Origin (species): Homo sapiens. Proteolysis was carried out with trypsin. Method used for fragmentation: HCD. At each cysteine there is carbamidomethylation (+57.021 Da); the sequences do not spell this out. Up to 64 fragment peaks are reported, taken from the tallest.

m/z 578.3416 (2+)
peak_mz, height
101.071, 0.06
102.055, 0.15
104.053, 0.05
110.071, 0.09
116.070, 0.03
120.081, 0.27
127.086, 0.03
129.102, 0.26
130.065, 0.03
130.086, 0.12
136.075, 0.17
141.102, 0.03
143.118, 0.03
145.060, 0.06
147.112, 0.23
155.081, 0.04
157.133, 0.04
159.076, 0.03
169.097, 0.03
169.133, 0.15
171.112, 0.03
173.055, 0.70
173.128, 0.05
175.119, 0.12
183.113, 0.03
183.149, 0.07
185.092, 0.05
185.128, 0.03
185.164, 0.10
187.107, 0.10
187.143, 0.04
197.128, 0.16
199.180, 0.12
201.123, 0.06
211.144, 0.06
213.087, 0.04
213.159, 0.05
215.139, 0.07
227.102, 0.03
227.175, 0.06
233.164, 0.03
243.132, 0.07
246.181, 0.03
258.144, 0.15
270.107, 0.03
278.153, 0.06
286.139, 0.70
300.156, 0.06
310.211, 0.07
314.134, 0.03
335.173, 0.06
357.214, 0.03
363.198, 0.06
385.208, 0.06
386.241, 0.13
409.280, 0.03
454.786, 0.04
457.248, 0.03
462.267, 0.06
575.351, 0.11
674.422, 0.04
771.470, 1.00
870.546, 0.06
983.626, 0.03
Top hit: (carb)-EIVPVLVSTR
P(correct): 99%
Other contenders: none
Modified residues: carbamylation on the N-terminus
Formula: C51H90N14O16
Cleavages seen: 8 of 9
Peak annotations: 102.055 -> Imm-E | 145.060 -> a1 | 169.097 -> int(VS-H2O) | 169.133 -> int(VP-CO) | 173.055 -> b1 | 175.119 -> y1 | 185.164 -> int(IV-CO) | 187.107 -> int(VS) | 197.128 -> int(VP) | 213.159 -> int(IV) | 258.144 -> a2 | 286.139 -> b2 | 310.211 -> int(IVP) | 357.214 -> a3 | 363.198 -> y3 | 385.208 -> b3 | 386.241 -> y7^2+ | 409.280 -> int(IVPV) | 462.267 -> y4 | 575.351 -> y5 | 674.422 -> y6 | 771.470 -> y7 | 870.546 -> y8 | 983.626 -> y9